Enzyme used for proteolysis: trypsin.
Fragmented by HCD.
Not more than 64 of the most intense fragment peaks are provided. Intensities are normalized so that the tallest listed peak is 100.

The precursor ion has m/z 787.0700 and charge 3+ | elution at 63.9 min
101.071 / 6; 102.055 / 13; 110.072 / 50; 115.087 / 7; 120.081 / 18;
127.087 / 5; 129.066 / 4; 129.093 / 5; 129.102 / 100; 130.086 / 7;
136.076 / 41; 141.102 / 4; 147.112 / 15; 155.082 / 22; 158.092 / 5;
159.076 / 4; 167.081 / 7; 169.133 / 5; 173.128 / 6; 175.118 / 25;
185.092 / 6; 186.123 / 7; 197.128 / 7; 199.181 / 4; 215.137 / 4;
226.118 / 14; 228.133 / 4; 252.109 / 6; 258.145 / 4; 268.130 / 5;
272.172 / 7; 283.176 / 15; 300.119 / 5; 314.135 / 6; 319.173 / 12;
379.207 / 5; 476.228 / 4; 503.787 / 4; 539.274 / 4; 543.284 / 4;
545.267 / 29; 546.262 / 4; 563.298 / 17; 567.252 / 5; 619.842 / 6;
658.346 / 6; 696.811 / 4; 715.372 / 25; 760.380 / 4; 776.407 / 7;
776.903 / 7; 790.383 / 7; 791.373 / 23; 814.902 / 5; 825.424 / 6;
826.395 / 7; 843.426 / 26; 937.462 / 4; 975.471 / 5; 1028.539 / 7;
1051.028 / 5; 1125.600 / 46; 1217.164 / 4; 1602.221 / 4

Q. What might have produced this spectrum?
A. QLHNSLDPSELPGKQGLPESGR
Chance of being right: 99%

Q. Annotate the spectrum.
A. 101.071 a1, 102.055 imm E, 110.072 imm H, 127.087 PG-CO internal, 155.082 PG internal, 158.092 y1-NH3, 167.081 PS-H2O internal, 175.118 y1, 185.092 PS internal, 186.123 GK internal, 252.109 HN internal, 283.176 PGK internal, 300.119 DPS internal, 314.135 PSE internal, 319.173 y3, 379.207 b3, 476.228 b4-NH3, 545.267 y5, 563.298 y11(2+), 619.842 y12(2+), 658.346 y6, 715.372 y7, 776.407 y15(2+), 776.903 y15(2+)+i, 790.383 b7-H2O, 791.373 b7-NH3, 825.424 y8-H2O, 826.395 y8-NH3, 843.426 y8, 1028.539 y10, 1051.028 y20-NH3(2+), 1125.600 y11

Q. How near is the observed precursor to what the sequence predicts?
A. Calculated m/z: 787.0715; error: -2.0 ppm.